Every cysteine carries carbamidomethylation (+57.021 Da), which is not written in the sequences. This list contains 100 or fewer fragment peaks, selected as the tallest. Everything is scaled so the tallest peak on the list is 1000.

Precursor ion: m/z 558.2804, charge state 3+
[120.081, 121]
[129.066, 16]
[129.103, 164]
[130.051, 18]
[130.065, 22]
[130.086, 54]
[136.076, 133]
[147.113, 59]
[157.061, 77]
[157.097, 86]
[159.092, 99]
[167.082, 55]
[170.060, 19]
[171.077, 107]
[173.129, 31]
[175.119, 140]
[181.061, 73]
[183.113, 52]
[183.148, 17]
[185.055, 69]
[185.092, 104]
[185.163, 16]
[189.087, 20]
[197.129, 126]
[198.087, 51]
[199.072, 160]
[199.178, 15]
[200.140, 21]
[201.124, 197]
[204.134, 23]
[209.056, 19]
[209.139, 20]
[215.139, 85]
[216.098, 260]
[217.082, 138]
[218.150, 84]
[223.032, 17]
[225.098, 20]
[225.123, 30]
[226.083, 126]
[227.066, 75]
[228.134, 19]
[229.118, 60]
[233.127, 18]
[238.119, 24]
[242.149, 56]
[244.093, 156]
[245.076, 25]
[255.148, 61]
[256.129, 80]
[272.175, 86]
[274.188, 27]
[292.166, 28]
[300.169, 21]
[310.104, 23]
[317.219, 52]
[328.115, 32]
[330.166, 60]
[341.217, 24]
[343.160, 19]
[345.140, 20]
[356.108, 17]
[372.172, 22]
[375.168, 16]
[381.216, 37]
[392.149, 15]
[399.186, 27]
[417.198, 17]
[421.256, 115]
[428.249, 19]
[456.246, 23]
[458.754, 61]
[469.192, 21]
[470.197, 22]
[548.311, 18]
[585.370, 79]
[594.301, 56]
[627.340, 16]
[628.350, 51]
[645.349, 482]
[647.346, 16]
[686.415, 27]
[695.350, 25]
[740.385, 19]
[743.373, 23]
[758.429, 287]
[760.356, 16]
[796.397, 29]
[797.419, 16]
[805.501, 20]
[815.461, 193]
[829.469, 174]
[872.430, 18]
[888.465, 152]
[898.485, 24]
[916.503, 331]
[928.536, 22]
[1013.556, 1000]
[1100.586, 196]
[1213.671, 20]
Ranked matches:
- NETDLSPSAISHFVR 0.99
Mods: none
Calculated monoisotopic mass: 1671.8216 Da
Share of listed intensity explained: 63%
Backbone bonds with an ion: 12 of 14
Peak labels:
F immonium: 120.081
int SP-CO: 157.097
int SP-H2O: 167.082
int LS-CO: 173.129
y1: 175.119
int LS-H2O: 183.113
int SP: 185.092
int TD-CO: 189.087
int TD-H2O: 199.072
int LS: 201.124
a2: 216.098
int TD: 217.082
int SH: 225.098
b2-H2O: 226.083
b2-NH3: 227.066
int DL: 229.118
int PSA-H2O: 238.119
b2: 244.093
int PSA: 256.129
y2: 274.188
b3-NH3: 328.115
int TDL: 330.166
int SPSA: 343.160
b3: 345.140
int TDLS: 417.198
y3: 421.256
int PSAIS: 456.246
y8++: 458.754
y5-H2O: 627.340
y5: 645.349
y6: 758.429
y7: 829.469
y8-H2O: 898.485
y8: 916.503
y9: 1013.556
y10: 1100.586
y11: 1213.671

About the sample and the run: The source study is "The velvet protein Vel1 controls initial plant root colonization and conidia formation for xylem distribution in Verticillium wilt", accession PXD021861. The material is from Verticillium dahliae JR2. Sample conditions: strain: JR2; material: mycelium; medium: potato dextrose medium; time: 72 h growth; extract: GFP-Trap affinity pull-down. Cleaved with trypsin. MS instrument: Q Exactive HF. Note that fragments of known charge are reported as if singly charged.